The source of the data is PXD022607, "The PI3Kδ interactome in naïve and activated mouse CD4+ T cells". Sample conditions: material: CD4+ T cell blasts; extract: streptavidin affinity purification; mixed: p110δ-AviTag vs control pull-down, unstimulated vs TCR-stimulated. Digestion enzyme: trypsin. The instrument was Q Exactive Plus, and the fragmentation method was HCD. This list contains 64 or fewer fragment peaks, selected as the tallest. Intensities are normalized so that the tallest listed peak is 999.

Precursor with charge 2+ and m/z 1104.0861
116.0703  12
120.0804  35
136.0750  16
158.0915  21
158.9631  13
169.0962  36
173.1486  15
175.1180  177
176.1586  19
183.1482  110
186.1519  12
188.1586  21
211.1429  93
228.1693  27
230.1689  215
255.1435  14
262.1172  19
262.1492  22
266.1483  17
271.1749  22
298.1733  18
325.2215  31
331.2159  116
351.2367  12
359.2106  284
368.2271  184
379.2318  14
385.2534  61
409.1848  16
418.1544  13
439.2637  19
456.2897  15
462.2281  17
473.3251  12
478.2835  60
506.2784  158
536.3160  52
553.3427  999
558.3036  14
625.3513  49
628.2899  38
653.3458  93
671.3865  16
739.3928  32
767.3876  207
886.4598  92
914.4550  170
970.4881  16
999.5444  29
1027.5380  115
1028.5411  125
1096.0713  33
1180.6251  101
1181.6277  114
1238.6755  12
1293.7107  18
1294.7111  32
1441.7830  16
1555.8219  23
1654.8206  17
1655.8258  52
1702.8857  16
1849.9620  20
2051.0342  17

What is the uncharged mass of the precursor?
The calculation (m/z − 1.00728) × 2 returns 2206.158 Da.

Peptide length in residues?
Peptide length = 17 residues.

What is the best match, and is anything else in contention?
(tmt)-EFFNFLPLSSQDPAPIR
Confidence: 0.99

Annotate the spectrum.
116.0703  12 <?>
120.0804  35 <imm. F>
136.0750  16 <?>
158.0915  21 <y1-NH3>
158.9631  13 <?>
169.0962  36 <PA internal>
173.1486  15 <?>
175.1180  177 <y1>
176.1586  19 <?>
183.1482  110 <LP-CO internal>
186.1519  12 <?>
188.1586  21 <?>
211.1429  93 <LP internal>
228.1693  27 <?>
230.1689  215 <intact tag>
255.1435  14 <?>
262.1172  19 <FN internal>
262.1492  22 <?>
266.1483  17 <PAP internal>
271.1749  22 <y2-NH3>
298.1733  18 <PLS internal>
325.2215  31 <?>
331.2159  116 <a1>
351.2367  12 <?>
359.2106  284 <b1>
368.2271  184 <y3-NH3>
379.2318  14 <PAPI internal>
385.2534  61 <y3>
409.1848  16 <FFN internal>
418.1544  13 <SSQD internal>
439.2637  19 <y4-NH3>
456.2897  15 <y4>
462.2281  17 <?>
473.3251  12 <?>
478.2835  60 <a2>
506.2784  158 <b2>
536.3160  52 <y5-NH3>
553.3427  999 <y5>
558.3036  14 <?>
625.3513  49 <a3>
628.2899  38 <PLSSQD internal>
653.3458  93 <b3>
671.3865  16 <?>
739.3928  32 <a4>
767.3876  207 <b4>
886.4598  92 <a5>
914.4550  170 <b5>
970.4881  16 <y9>
999.5444  29 <a6>
1027.5380  115 <b6>
1028.5411  125 <b6 M+1>
1096.0713  33 <?>
1180.6251  101 <y11>
1181.6277  114 <y11 M+1>
1238.6755  12 <?>
1293.7107  18 <y12>
1294.7111  32 <?>
1441.7830  16 <?>
1555.8219  23 <?>
1654.8206  17 <b12>
1655.8258  52 <?>
1702.8857  16 <?>
1849.9620  20 <?>
2051.0342  17 <?>

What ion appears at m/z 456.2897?
Ion y4 is the peak at m/z 456.2897: the last 4 residues (APIR), charge 1+.

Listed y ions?
y1, y3, y4, y5, y9, y11 and y12.

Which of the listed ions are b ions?
b1, b2, b3, b4, b5, b6 and b12.

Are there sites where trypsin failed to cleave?
None were missed.